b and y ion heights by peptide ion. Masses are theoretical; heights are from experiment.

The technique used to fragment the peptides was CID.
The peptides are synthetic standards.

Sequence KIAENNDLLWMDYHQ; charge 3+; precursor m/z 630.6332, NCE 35
224.1030 4 y3(2+)
242.1863 24 b2
284.1353 70 y2
313.2234 31 b3
335.6796 7 b6(2+)
347.1367 64 y5(2+)
393.1931 37 b7(2+)
440.1763 810 y6(2+)
442.2660 76 b4
447.1987 140 y3
449.7351 75 b8(2+)
496.7184 279 y7(2+)
506.2771 258 b9(2+)
553.2604 74 y8(2+)
556.3090 65 b5
562.2256 535 y4
599.3168 798 b10(2+)
664.8370 150 b11(2+)
667.7953 22 y10(2+)
670.3519 32 b6
693.2661 810 y5
722.3505 188 b12(2+)
724.8168 31 y11(2+)
785.3788 184 b7
803.8821 96 b13(2+)
824.8566 259 y13(2+)
872.4116 999 b14(2+)
879.3454 709 y6
881.3987 192 y14(2+)
898.4629 302 b8
992.4294 126 y7
1011.5469 508 b9
1105.5135 4 y8
1197.6262 28 b10
1334.5834 1 y10
1443.6937 2 b12

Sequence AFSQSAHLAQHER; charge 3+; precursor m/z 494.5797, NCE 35
175.1190 4 y1
219.1128 49 b2
221.1139 2 y3(2+)
285.1432 2 y4(2+)
304.1616 4 y2
306.1448 9 b3
320.6617 2 y5(2+)
365.1694 1 b7(2+)
377.2037 9 y6(2+)
434.2034 3 b4
441.2205 12 y3
445.7332 13 y7(2+)
457.2299 5 b9(2+)
481.2518 15 y8(2+)
521.2354 6 b5
521.2593 6 b10(2+)
524.7678 79 y9(2+)
569.2791 12 y4
588.7971 75 y10(2+)
589.7887 10 b11(2+)
592.2725 2 b6
632.3130 999 y11(2+)
640.3162 10 y5
654.3100 5 b12(2+)
705.8473 33 y12(2+)
729.3315 2 b7
753.4002 4 y6
842.4155 1 b8
890.4591 2 y7
913.4526 1 b9
961.4962 1 y8
1041.5112 1 b10
1048.5283 1 y9

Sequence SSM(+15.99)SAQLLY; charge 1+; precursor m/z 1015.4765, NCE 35
295.1652 1 y2
322.1067 3 b3
408.2493 5 y3
409.1388 7 b4
480.1759 16 b5
536.3079 31 y4
607.3450 7 y5
608.2344 54 b6
694.3770 7 y6
721.3185 267 b7
834.4026 999 b8
841.4124 11 y7
928.4445 1 y8

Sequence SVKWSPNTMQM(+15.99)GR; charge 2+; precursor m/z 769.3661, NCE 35
232.1404 24 y2
315.2027 62 b3
343.1870 19 b6(2+)
379.1758 45 y3
400.2085 32 b7(2+)
427.1864 77 y7(2+)
501.2820 532 b4
507.2344 37 y4
519.2288 14 y9(2+)
580.2819 45 b10(2+)
588.3140 393 b5
612.2684 94 y10(2+)
638.2749 142 y5
653.7996 555 b11(2+)
676.3159 761 y11(2+)
682.3103 71 b12(2+)
685.3668 66 b6
739.3226 350 y6
799.4097 72 b7
853.3655 60 y7
900.4574 35 b8
950.4183 758 y8
1031.4979 24 b9
1037.4503 999 y9
1159.5564 111 b10
1223.5295 666 y10
1306.5918 7 b11
1351.6245 34 y11
1363.6133 58 b12

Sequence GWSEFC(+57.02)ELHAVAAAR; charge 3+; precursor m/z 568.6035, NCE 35
159.1002 1 y3(2+)
175.1190 6 y1
194.6188 1 y4(2+)
244.1080 128 b2
244.1530 128 y5(2+)
246.1561 5 y2
279.6715 1 y6(2+)
317.1932 63 y3
331.1401 18 b3
348.2010 34 y7(2+)
388.2303 46 y4
404.7430 36 y8(2+)
460.1827 26 b4
469.2643 36 y9(2+)
487.2987 27 y5
558.3358 36 y6
573.7373 6 b9(2+)
607.2511 30 b5
609.2559 14 b10(2+)
622.8138 196 y11(2+)
658.7900 21 b11(2+)
687.3351 145 y12(2+)
694.3086 9 b12(2+)
695.3947 18 y7
729.8271 9 b13(2+)
730.8512 999 y13(2+)
765.3457 13 b14(2+)
767.2817 7 b6
808.4788 3 y8
823.8908 3 y14(2+)
896.3243 8 b7
937.5214 2 y9
1009.4084 11 b8
1097.5520 1 y10
1146.4673 1 b9
1217.5044 2 b10

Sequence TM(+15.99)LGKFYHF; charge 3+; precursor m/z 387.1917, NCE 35
152.0762 6 y2(2+)
166.0863 97 y1
233.6079 12 y3(2+)
249.0903 131 b2
274.1490 31 b5(2+)
303.1452 31 y2
307.1421 193 y4(2+)
347.6833 40 b6(2+)
362.1744 50 b3
371.1896 56 y5(2+)
399.7003 165 y6(2+)
419.1959 33 b4
429.2149 4 b7(2+)
456.2423 999 y7(2+)
466.2085 127 y3
497.7444 255 b8(2+)
529.7600 359 y8(2+)
547.2908 32 b5
613.2769 96 y4
694.3593 3 b6
741.3719 3 y5
798.3933 12 y6
857.4226 5 b7
911.4774 1 y7

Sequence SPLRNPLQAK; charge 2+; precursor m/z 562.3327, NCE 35
185.0921 23 b2
218.1499 235 y2
298.1761 47 b3
333.1901 152 b6(2+)
346.2085 168 y3
413.7483 21 y7(2+)
453.7614 200 b8(2+)
454.2773 324 b4
459.2926 76 y4
470.2903 72 y8(2+)
489.2800 214 b9(2+)
518.8167 145 y9(2+)
556.3453 225 y5
568.3202 196 b5
665.3729 125 b6
670.3882 150 y6
778.4570 737 b7
826.4894 52 y7
906.5156 999 b8
939.5734 52 y8
977.5527 657 b9
1036.6262 1 y9

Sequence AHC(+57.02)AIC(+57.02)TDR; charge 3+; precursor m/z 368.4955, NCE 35
105.0553 1 b2(2+)
175.1190 21 y1
185.0706 1 b3(2+)
196.1004 11 y3(2+)
209.1033 14 b2
220.5892 6 b4(2+)
276.1158 129 y4(2+)
277.1312 186 b5(2+)
290.1459 46 y2
332.6578 999 y5(2+)
357.1465 294 b6(2+)
368.1763 2 y6(2+)
369.1339 3 b3
391.1936 188 y3
407.6704 6 b7(2+)
440.1711 105 b4
448.1917 13 y7(2+)
551.2242 294 y4
553.2551 81 b5
664.3083 1 y5
713.2858 4 b6

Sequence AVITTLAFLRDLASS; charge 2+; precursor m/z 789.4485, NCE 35
264.1190 11 y3
284.1969 14 b3
377.2031 17 y4
381.2112 4 y7(2+)
385.2445 34 b4
486.2922 52 b5
490.2640 10 y9(2+)
492.2300 53 y5
597.3299 30 y11(2+)
599.3763 107 b6
601.3506 108 b11(2+)
648.3311 153 y6
657.8926 198 b12(2+)
670.4134 312 b7
693.4112 597 b13(2+)
704.3958 179 y13(2+)
736.9272 730 b14(2+)
753.9299 53 y14(2+)
761.4152 999 y7
817.4818 59 b8
908.4836 195 y8
930.5659 85 b9
979.5208 292 y9
1086.6670 79 b10
1092.6047 201 y10
1193.6525 100 y11
1201.6940 65 b11
1294.7002 51 y12
1314.7780 165 b12
1385.8151 107 b13
1407.7842 11 y13
1472.8472 5 b14

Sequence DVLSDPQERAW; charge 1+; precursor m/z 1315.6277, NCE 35
415.2187 1 b4
432.2354 25 y3
530.2457 1 b5
561.2780 11 y4
627.2985 2 b6
689.3365 1 y5
755.3570 1 b7
786.3893 999 y6
884.3996 7 b8
901.4163 6 y7
988.4483 4 y8
1040.5007 29 b9
1101.5323 7 y9
1111.5378 20 b10
1200.6007 167 y10